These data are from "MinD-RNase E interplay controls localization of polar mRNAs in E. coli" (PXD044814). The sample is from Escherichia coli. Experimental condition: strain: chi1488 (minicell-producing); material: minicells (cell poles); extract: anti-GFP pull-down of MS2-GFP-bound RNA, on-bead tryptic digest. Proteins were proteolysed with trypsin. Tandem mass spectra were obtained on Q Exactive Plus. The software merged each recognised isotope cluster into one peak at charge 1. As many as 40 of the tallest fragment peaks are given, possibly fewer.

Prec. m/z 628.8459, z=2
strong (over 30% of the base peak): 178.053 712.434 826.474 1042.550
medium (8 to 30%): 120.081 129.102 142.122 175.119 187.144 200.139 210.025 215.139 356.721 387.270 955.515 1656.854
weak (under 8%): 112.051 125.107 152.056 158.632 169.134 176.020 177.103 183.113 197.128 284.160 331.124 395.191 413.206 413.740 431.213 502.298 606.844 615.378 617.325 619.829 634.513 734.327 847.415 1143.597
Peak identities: y1 +R at 175.119 | y3 +LV at 387.270 | y4 +D at 502.298 | y5 +I at 615.378 | y6 +P at 712.434 | y6++ at 356.721 | y7 +N at 826.474 | y7++ at 413.740 | y8 +E at 955.515 | y9 +S at 1042.550 | y10 +T at 1143.597 | b2 +LT at 215.139 | b4 +SE at 431.213 | b2-H2O at 197.128 | b3-H2O at 284.160 | b4-H2O at 413.206 | a2 at 187.144 | internal SEN at 331.124
Shortlist:
  LTSENPIDLVR	almost certain
Precursor error: +0.0 ppm; Bond coverage: 9 of 10; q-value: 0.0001; Protein: Fructose-bisphosphate aldolase class 1 (fbaB, P0A991); Position in protein: 263-273; Species: Escherichia coli; Measured neutral mass: 1255.677 Da; Residues the ladder does not order: L9-V10